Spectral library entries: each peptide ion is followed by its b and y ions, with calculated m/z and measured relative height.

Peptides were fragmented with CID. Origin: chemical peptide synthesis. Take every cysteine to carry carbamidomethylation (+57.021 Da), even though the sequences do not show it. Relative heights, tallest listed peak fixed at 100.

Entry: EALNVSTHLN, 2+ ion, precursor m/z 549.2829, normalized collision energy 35
201.087 4 b2
246.145 3 y2
286.145 1 y5++
314.171 3 b3
335.680 1 y6++
383.204 7 y3
392.701 4 y7++
426.714 5 b8++
428.214 4 b4
449.243 8 y8++
483.256 12 b9++
484.251 16 y4
527.282 23 b5
571.283 100 y5
614.314 2 b6
670.352 22 y6
715.362 2 b7
784.395 22 y7
852.421 7 b8
897.479 9 y8
965.505 13 b9
968.516 1 y9

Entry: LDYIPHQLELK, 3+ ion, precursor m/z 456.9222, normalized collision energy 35
147.113 1 y1
195.123 1 y3++
229.118 14 b2
260.197 7 y2
315.695 1 y5++
370.192 1 b6++
384.224 2 y6++
389.239 1 y3
392.182 4 b3
432.751 41 y7++
434.222 2 b7++
489.293 7 y8++
490.764 1 b8++
502.324 1 y4
505.266 1 b4
555.285 5 b9++
570.824 100 y9++
602.318 1 b5
611.827 1 b10++
628.338 51 y10++
630.382 2 y5
739.377 1 b6
767.441 1 y6
864.494 8 y7
867.436 1 b7
980.520 1 b8
1109.563 1 b9

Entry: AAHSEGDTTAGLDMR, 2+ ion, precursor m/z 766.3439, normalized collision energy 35
280.140 8 b3
306.159 39 y2
367.172 6 b4
382.192 1 y7++
421.186 6 y3
432.716 1 y8++
471.202 1 b10++
496.215 9 b5
518.740 2 y10++
534.270 2 y4
553.237 5 b6
556.254 1 b12++
583.261 1 y11++
591.292 17 y5
662.329 13 y6
668.263 18 b7
679.288 2 b14++
695.307 100 y13++
730.825 8 y14++
864.424 28 y8
870.359 5 b9
941.396 9 b10
979.451 11 y9
998.417 7 b11
1036.473 40 y10
1111.501 8 b12
1165.515 24 y11
1226.528 42 b13
1252.547 47 y12
1357.569 3 b14
1389.606 1 y13

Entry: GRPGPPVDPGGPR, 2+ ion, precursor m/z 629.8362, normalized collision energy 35
214.130 1 b2
272.172 1 y2
281.658 1 b6++
329.193 1 y3
331.193 1 b7++
349.185 1 y7++
368.204 1 b4
386.215 1 y4
388.706 1 b8++
437.233 1 b9++
446.238 1 y9++
465.257 2 b5
483.267 100 y5
494.254 1 b11++
523.275 1 y11++
542.780 1 b12++
562.310 1 b6
598.294 6 y6
601.325 1 y12++
661.378 1 b7
697.363 1 y7
776.405 93 b8
794.416 1 y8
873.458 1 b9
891.468 1 y9
930.479 1 b10
948.490 1 y10
987.501 1 b11
1045.542 3 y11
1084.553 1 b12

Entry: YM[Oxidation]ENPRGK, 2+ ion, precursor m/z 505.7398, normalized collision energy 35
204.134 1 y2
229.148 1 y4++
311.106 36 b2
350.690 8 y6++
360.235 4 y3
404.176 6 b6++
424.208 42 y7++
432.687 1 b7++
440.149 30 b3
457.288 63 y4
554.192 18 b4
571.331 74 y5
651.244 1 b5
700.374 100 y6
807.345 3 b6
847.409 5 y7
864.367 11 b7